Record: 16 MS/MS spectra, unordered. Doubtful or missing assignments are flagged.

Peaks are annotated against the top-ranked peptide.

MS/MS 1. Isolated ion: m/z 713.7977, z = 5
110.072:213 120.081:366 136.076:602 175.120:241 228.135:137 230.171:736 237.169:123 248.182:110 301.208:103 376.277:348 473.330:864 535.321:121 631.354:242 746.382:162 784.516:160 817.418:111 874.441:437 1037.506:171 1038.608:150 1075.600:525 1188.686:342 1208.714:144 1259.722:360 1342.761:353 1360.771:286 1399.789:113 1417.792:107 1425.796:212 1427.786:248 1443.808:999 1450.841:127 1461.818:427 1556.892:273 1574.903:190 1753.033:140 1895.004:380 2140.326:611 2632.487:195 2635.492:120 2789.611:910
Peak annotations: 376.277 y1 +K[TMT6plex] | 473.330 y2 +P | 237.169 y2++ | 784.516 y5 +PTL | 301.208 b1 +[TMT6plex]-A | 535.321 b3 +PH | 1038.608 b8 | 1208.714 b10 +LG | 1450.841 b12 +LE | 1895.004 b18 | 110.072 H immonium | 120.081 F immonium | 230.171 intact tag
Possible peptides:
* [TMT6plex]-APHLVGPHLGLETGN[Deamidated]GGGVINLNAFDPTLPK[TMT6plex]	likely, 65%
* [TMT6plex]-APHLVGPHLGLETGNGGGVINLN[Deamidated]AFDPTLPK[TMT6plex]	unlikely, 10%
* [TMT6plex]-APHLVGPHLGLETGNGGGVIN[Deamidated]LNAFDPTLPK[TMT6plex]	unlikely, 5%

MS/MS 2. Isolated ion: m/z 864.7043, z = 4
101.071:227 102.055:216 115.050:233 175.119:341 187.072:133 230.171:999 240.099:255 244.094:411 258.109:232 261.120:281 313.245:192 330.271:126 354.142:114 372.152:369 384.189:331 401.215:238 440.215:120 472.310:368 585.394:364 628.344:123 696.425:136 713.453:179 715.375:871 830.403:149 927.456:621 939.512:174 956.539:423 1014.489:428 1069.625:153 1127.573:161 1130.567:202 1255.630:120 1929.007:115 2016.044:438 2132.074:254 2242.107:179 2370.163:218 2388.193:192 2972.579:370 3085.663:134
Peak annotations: 175.119 y1 +R | 401.215 y3 +PE | 628.344 y6 +GGL | 715.375 y7 +S | 830.403 y8 +D | 927.456 y9 +P | 1014.489 y10 +S | 1127.573 y11 +I | 1255.630 y12 +Q | 1929.007 y16 | 2016.044 y17 +S | 115.050 b2 +GG | 244.094 b3 +E | 372.152 b4 +Q | 956.539 b7 +INK[TMT6plex] | 1069.625 b8 +I | 384.189 y3-NH3 | 2242.107 y19-NH3 | 2370.163 y20-NH3 | 354.142 b4-H2O | 939.512 b7-NH3 | 187.072 int GE | 240.099 int EQ-H2O | 258.109 int EQ | 472.310 int NK[TMT6plex] | 585.394 int INK[TMT6plex] | 713.453 int QINK[TMT6plex] | 101.071 Q immonium | 102.055 E immonium | 230.171 intact tag
Possible peptides:
* GGEQINK[TMT6plex]IQQDSGC[Carbamidomethyl]K[TMT6plex]VQISPDSGGLPER	confident, 99%

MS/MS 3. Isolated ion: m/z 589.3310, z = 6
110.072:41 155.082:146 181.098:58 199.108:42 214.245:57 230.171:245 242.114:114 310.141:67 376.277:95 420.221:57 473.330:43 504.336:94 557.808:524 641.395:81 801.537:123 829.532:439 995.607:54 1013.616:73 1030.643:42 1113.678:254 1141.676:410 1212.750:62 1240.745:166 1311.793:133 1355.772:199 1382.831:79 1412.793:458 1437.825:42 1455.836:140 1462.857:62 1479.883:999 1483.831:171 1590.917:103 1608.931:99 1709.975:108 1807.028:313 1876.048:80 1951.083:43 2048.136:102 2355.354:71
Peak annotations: 376.277 y1 +K[TMT6plex] | 504.336 y2 +Q | 641.395 y3 +H | 1311.793 y7 | 1382.831 y8 +A | 1479.883 y9 +P | 1608.931 y10 +E | 1709.975 y11 +T | 1807.028 y12 +P | 1951.083 y14 +GS | 2048.136 y15 +P | 829.532 b3 +[TMT6plex]-NQK[TMT6plex] | 1013.616 b5 +PS | 1141.676 b6 +Q | 1240.745 b7 +V | 1355.772 b8 +N[Deamidated] | 1412.793 b9 +G | 1483.831 b10 +A | 1462.857 y9-NH3 | 1590.917 y10-H2O | 1876.048 y13-H2O | 995.607 b5-H2O | 801.537 a3 | 1113.678 a6 | 1212.750 a7 | 1455.836 a10 | 155.082 int PG | 181.098 int PT-H2O | 199.108 int PT | 242.114 int PGS | 110.072 H immonium | 230.171 intact tag
Possible peptides:
* [TMT6plex]-NQK[TMT6plex]PSQVN[Deamidated]GAPGSPTEPAGQK[TMT6plex]QHQK[TMT6plex]	probable, 90%

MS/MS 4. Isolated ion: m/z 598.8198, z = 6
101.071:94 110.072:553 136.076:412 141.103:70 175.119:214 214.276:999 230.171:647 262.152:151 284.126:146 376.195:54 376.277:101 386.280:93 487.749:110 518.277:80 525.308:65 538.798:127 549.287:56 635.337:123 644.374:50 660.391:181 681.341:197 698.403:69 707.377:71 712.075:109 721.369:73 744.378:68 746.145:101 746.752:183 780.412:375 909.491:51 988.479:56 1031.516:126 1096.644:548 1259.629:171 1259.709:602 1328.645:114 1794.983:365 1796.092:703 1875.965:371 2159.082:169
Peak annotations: 175.119 y1 +R | 1096.644 y7 | 1259.709 y8 +Y | 518.277 b3 +[TMT6plex]-NSS | 681.341 b4 +Y | 780.412 b5 +V | 487.749 b7++ +HG | 1031.516 b8 +G | 1259.629 b10 +LD | 1875.965 b14 | 2159.082 b17 +PAD | 1328.645 b11-H2O | 284.126 int PAD | 101.071 Q immonium | 110.072 H immonium | 136.076 Y immonium | 230.171 intact tag
Possible peptides:
* [TMT6plex]-NSSYVHGGLDSN[Deamidated]GK[TMT6plex]PADAVYGQK[TMT6plex]EIHR	probable, 90%

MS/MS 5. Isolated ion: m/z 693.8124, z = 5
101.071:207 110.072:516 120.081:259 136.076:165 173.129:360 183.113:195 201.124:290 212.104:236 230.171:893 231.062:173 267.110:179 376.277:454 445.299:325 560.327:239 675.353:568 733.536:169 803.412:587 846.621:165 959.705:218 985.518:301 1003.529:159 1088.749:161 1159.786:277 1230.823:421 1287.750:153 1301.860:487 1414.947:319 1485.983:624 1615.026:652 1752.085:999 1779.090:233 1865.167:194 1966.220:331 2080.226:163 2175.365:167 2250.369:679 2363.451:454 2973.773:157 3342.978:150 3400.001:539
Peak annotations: 376.277 y1 +K[TMT6plex] | 733.536 y2 +K[TMT6plex] | 846.621 y3 +L | 959.705 y4 +L | 1088.749 y5 +E | 1159.786 y6 +A | 1230.823 y7 +A | 1301.860 y8 +A | 1414.947 y9 +L | 1485.983 y10 +A | 1615.026 y11 +E | 1752.085 y12 +H | 1865.167 y13 +L | 1966.220 y14 +T | 2250.369 y18 | 2363.451 y19 +I | 445.299 b2 +SK[TMT6plex] | 560.327 b3 +D | 675.353 b4 +D | 803.412 b5 +Q | 1003.529 b7 +VT | 985.518 b7-H2O | 173.129 int VT-CO | 183.113 int VT-H2O | 201.124 int VT | 231.062 int DD | 267.110 int HE | 101.071 Q immonium | 110.072 H immonium | 230.171 intact tag
Possible peptides:
* SK[TMT6plex]DDQVTVIGAGVTLHEALAAAELLK[TMT6plex]K[TMT6plex]	confident, 99%

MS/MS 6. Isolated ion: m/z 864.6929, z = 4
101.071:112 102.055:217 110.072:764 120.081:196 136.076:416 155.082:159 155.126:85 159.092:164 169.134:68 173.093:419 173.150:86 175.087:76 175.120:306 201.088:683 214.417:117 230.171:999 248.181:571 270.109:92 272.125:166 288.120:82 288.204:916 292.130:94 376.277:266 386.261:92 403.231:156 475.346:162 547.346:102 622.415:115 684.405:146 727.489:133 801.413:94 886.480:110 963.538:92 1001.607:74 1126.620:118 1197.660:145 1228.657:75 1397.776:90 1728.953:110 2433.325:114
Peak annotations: 175.120 y1 +R | 288.204 y2 +L | 403.231 y3 +D | 1126.620 y8 | 1197.660 y9 +A | 1397.776 y11 +SL | 201.088 b2 +AE | 272.125 b3 +A | 173.093 a2 | 270.109 int AES-H2O | 288.120 int AES | 292.130 int YQ | 101.071 Q immonium | 102.055 E immonium | 110.072 H immonium | 136.076 Y immonium | 230.171 intact tag
Possible peptides:
* AEAESM[Oxidation]YQIK[TMT6plex]YEELQSLAGK[TMT6plex]HGDDLR	probable, 90%

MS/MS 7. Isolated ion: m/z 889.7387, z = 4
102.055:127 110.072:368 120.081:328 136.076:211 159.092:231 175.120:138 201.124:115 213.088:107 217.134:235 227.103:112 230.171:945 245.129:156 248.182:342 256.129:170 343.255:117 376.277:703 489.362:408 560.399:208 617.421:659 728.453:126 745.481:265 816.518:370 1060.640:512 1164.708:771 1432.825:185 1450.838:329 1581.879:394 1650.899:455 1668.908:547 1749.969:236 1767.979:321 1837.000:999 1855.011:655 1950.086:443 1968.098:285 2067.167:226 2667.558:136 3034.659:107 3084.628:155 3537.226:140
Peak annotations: 376.277 y1 +K[TMT6plex] | 489.362 y2 +L | 560.399 y3 +A | 617.421 y4 +G | 745.481 y5 +Q | 816.518 y6 +A | 1060.640 y8 +PF | 343.255 b1 +[TMT6plex]-L | 1164.708 b6 | 1450.838 b10 | 1581.879 b11 +M | 1668.908 b12 +S | 1767.979 b13 +V | 1855.011 b14 +S | 1968.098 b15 +L | 2067.167 b16 +V | 728.453 y5-NH3 | 1432.825 b10-H2O | 1650.899 b12-H2O | 1749.969 b13-H2O | 1837.000 b14-H2O | 1950.086 b15-H2O | 201.124 int SL | 217.134 int PF-CO | 245.129 int PF | 102.055 E immonium | 120.081 F immonium | 136.076 Y immonium | 230.171 intact tag
Possible peptides:
* [TMT6plex]-LYK[TMT6plex]VSN[Deamidated]GAGTMSVSLVADENPFAQGALK[TMT6plex]	probable, 95%

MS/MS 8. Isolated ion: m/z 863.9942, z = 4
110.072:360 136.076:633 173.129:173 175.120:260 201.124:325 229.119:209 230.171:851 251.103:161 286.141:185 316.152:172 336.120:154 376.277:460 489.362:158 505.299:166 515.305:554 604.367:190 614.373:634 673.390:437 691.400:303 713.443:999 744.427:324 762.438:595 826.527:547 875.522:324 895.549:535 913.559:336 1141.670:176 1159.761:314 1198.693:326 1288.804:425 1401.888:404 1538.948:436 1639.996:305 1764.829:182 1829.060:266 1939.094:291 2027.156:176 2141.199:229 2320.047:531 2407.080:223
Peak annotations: 376.277 y1 +K[TMT6plex] | 489.362 y2 +I | 1159.761 y6 | 1288.804 y7 +E | 1401.888 y8 +L | 1538.948 y9 +H | 1639.996 y10 +T | 2027.156 y14 | 2141.199 y15 +N | 515.305 b3 +[TMT6plex]-IGD | 614.373 b4 +V | 713.443 b5 +V | 826.527 b6 +L | 913.559 b7 +S | 1141.670 b9 +ID | 1198.693 b10 +G | 1939.094 y13-NH3 | 895.549 b7-H2O | 173.129 int LS-CO | 201.124 int LS | 229.119 int ID | 286.141 int IDG | 316.152 int SID | 110.072 H immonium | 230.171 intact tag
Possible peptides:
* [TMT6plex]-IGDVVLSIDGINAQGMTHLEAQNK[TMT6plex]IK[TMT6plex] via the M+1 peak	confident, 98%

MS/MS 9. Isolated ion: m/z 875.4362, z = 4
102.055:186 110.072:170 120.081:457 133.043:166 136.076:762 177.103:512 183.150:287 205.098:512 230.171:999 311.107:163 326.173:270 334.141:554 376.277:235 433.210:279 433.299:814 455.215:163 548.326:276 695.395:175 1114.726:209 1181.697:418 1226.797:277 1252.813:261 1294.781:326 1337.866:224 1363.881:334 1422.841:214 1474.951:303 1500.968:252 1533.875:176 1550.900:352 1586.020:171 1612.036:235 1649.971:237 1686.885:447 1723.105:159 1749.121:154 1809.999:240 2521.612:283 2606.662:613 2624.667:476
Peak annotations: 376.277 y1 +K[TMT6plex] | 433.299 y2 +G | 548.326 y3 +D | 695.395 y4 +F | 1181.697 y6 +K[TMT6plex]E | 1294.781 y7 +L | 1422.841 y8 +Q | 1550.900 y9 +Q | 1649.971 y10 +V | 1809.999 y11 +C[Carbamidomethyl] | 205.098 b2 +GF | 334.141 b3 +E | 433.210 b4 +V | 1533.875 y9-NH3 | 177.103 a2 | 311.107 int YM[Oxidation] | 326.173 int PID | 455.215 int EPID | 102.055 E immonium | 120.081 F immonium | 133.043 C(cam) immonium | 136.076 Y immonium | 230.171 intact tag
Possible peptides:
* GFEVVYM[Oxidation]TEPIDEYC[Carbamidomethyl]VQQLK[TMT6plex]EFDGK[TMT6plex]	probable, 95%

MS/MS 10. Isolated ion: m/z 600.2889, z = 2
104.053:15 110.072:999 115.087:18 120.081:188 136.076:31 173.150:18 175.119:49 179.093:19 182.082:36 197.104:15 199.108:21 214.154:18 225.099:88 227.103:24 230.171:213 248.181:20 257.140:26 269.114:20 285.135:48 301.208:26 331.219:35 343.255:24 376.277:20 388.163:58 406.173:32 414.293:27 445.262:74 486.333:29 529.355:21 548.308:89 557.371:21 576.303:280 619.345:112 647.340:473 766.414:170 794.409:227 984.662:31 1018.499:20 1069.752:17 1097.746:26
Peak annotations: 182.082 y1 +Y | 269.114 y2 +S | 406.173 y3 +H | 331.219 b1 +[TMT6plex]-T | 445.262 b3 +GG | 576.303 b4 +M | 647.340 b5 +A | 794.409 b6 +F | 1018.499 b8 +HS | 388.163 y3-H2O | 548.308 a4 | 619.345 a5 | 766.414 a6 | 197.104 int HS-CO | 225.099 int HS | 257.140 int FH-CO | 285.135 int FH | 104.053 M immonium | 110.072 H immonium | 120.081 F immonium | 136.076 Y immonium | 230.171 intact tag
Possible peptides:
* [TMT6plex]-TGGMAFHSY	confident, 99%

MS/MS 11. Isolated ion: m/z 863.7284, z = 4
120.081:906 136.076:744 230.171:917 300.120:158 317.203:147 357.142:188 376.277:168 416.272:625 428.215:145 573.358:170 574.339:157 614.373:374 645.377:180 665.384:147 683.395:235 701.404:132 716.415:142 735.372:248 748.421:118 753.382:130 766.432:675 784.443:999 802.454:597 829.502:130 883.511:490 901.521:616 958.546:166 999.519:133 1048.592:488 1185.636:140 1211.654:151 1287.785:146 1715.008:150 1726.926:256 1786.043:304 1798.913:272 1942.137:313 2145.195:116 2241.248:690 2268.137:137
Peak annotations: 376.277 y1 +K[TMT6plex] | 1715.008 y12 | 1786.043 y13 +A | 1942.137 y15 +GV | 2241.248 y18 +PSD | 317.203 b1 +[TMT6plex]-S | 416.272 b2 +V | 614.373 b4 +PT | 701.404 b5 +S | 802.454 b6 +T | 901.521 b7 +V | 1048.592 b8 +F | 1211.654 b9 +Y | 573.358 y3-H2O | 574.339 y3-NH3 | 645.377 y4-NH3 | 716.415 y5-NH3 | 829.502 y6-NH3 | 958.546 y7-NH3 | 683.395 b5-H2O | 784.443 b6-H2O | 883.511 b7-H2O | 300.120 int PSD | 357.142 int PSDG | 120.081 F immonium | 136.076 Y immonium | 230.171 intact tag
Possible peptides:
* [TMT6plex]-SVPTSTVFYPSDGVAT[Dehydrated]EK[TMT6plex]AVELAANTK[TMT6plex]	unlikely, 35%
* [TMT6plex]-SVPTSTVFYPSDGVATE[Dehydrated]K[TMT6plex]AVELAANTK[TMT6plex]	unlikely, 25%
* [TMT6plex]-SVPTSTVFYPSDGVATEK[TMT6plex]AVE[Dehydrated]LAANTK[TMT6plex]	unlikely, 20%
* [TMT6plex]-SVPTSTVFYPSD[Dehydrated]GVATEK[TMT6plex]AVELAANTK[TMT6plex]	unlikely, 5%

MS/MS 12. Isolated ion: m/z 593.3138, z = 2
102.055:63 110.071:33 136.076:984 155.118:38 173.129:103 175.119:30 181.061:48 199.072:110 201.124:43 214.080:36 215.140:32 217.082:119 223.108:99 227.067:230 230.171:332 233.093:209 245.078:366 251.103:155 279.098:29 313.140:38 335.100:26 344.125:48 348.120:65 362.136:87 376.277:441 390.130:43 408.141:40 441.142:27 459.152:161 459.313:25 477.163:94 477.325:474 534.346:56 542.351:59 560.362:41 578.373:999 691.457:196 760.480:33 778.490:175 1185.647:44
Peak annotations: 376.277 y1 +K[TMT6plex] | 477.325 y2 +T | 578.373 y3 +T | 691.457 y4 +I | 778.490 y5 +S | 245.078 b2 +ED | 408.141 b3 +Y | 459.313 y2-H2O | 560.362 y3-H2O | 760.480 y5-H2O | 227.067 b2-H2O | 390.130 b3-H2O | 477.163 b4-H2O | 102.055 a1 | 217.082 a2 | 173.129 int SI-CO | 201.124 int SI | 215.140 int IT | 223.108 int YS-CO | 233.093 int YS-H2O | 251.103 int YS | 279.098 int DY | 136.076 Y immonium | 230.171 intact tag
Possible peptides:
* EDYSITTK[TMT6plex]	confident, 99%

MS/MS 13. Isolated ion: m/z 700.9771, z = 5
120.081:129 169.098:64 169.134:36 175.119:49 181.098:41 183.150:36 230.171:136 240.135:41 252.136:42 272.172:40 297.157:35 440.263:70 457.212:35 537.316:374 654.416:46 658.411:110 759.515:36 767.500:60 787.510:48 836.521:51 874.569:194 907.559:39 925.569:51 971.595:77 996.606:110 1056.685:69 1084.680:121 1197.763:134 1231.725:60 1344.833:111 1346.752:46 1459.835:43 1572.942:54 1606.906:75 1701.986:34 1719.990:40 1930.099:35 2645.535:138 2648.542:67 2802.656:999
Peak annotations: 175.119 y1 +R | 272.172 y2 +P | 440.263 y4 +PA | 537.316 y5 +P | 654.416 b5 | 767.500 b6 +L | 925.569 b8 +SA | 996.606 b9 +A | 836.521 b7-H2O | 907.559 b8-H2O | 240.135 int PAA | 297.157 int PAAG | 457.212 int PLMD | 120.081 F immonium | 230.171 intact tag
Possible peptides:
* [TMT6plex]-KPAAGLSAAPVPTAPAAGAPLMDFGNDFVPPAPR	possible, 55%
* K[TMT6plex]PAAGLSAAPVPTAPAAGAPLMDFGNDFVPPAPR	unlikely, 5%

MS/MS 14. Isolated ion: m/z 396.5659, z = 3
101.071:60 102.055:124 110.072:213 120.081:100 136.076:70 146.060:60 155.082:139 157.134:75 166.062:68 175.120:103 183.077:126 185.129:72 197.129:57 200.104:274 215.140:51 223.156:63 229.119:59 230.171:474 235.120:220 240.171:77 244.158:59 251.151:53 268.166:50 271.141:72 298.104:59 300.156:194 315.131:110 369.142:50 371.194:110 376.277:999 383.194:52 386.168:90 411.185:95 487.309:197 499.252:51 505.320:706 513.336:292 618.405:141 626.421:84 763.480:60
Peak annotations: 376.277 y1 +K[TMT6plex] | 505.320 y2 +E | 618.405 y3 +L | 200.104 b2 +AQ | 271.141 b3 +A | 386.168 b4 +D | 499.252 b5 +L | 487.309 y2-H2O | 244.158 y2-H2O++ | 183.077 b2-NH3 | 369.142 b4-NH3 | 157.134 int LA-CO | 185.129 int LA | 229.119 int DL | 300.156 int ADL | 315.131 int QAD | 371.194 int ADLA | 101.071 Q immonium | 102.055 E immonium | 230.171 intact tag
Possible peptides:
* AQADLALEK[TMT6plex]	confident, 99%

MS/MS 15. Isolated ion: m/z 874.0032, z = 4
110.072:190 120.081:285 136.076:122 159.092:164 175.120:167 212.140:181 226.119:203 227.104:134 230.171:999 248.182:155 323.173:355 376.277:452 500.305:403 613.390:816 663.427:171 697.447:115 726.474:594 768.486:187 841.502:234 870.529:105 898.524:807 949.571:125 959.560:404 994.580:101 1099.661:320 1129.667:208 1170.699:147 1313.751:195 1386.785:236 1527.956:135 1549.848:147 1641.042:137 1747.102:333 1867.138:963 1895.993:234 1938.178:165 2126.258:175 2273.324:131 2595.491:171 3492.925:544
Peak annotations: 376.277 y1 +K[TMT6plex] | 663.427 y4 +SSL | 1099.661 y8 | 1170.699 y9 +A | 1527.956 y10 +K[TMT6plex] | 1641.042 y11 +I | 1867.138 y13 +PE | 1938.178 y14 +A | 2126.258 y16 +ST | 2273.324 y17 +F | 2595.491 y20 +PPQ | 500.305 b4 | 613.390 b5 +L | 726.474 b6 +L | 841.502 b7 +N[Deamidated] | 898.524 b8 +G | 870.529 a8 | 226.119 int PQ | 227.104 int PE | 323.173 int PPQ | 697.447 int PEIK[TMT6plex] | 768.486 int PEIK[TMT6plex]A | 120.081 F immonium | 230.171 intact tag
Possible peptides:
* [TMT6plex]-AAGALLN[Deamidated]GPPQFSTAPEIK[TMT6plex]APEPLSSLK[TMT6plex]	probable, 90%

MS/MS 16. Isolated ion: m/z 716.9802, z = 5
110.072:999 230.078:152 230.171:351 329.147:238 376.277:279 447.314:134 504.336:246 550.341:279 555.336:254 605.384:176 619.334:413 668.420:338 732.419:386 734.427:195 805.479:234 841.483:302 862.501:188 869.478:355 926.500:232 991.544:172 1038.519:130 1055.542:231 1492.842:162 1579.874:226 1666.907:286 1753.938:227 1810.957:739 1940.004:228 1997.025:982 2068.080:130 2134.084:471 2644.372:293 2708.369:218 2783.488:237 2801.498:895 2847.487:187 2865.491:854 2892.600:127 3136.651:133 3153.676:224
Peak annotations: 376.277 y1 +K[TMT6plex] | 550.341 y3 +SS | 2892.600 y19 | 3153.676 y21 +C[Carbamidomethyl]T | 329.147 b3 +VND | 3136.651 y21-NH3 | 110.072 H immonium | 230.171 intact tag
Possible peptides:
* VNDVC[Carbamidomethyl]TNGQDLIK[TMT6plex]K[TMT6plex]NNHHEENISSK[TMT6plex]	possible, 60%

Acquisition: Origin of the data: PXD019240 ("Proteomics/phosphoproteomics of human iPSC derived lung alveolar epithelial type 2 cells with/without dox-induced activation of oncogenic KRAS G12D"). The sample was prepared from Homo sapiens. Digested with trypsin. These spectra were measured on Q Exactive HF-X. The peak lists were processed by MaxQuant, which moves fragments of known charge to their 1+ m/z.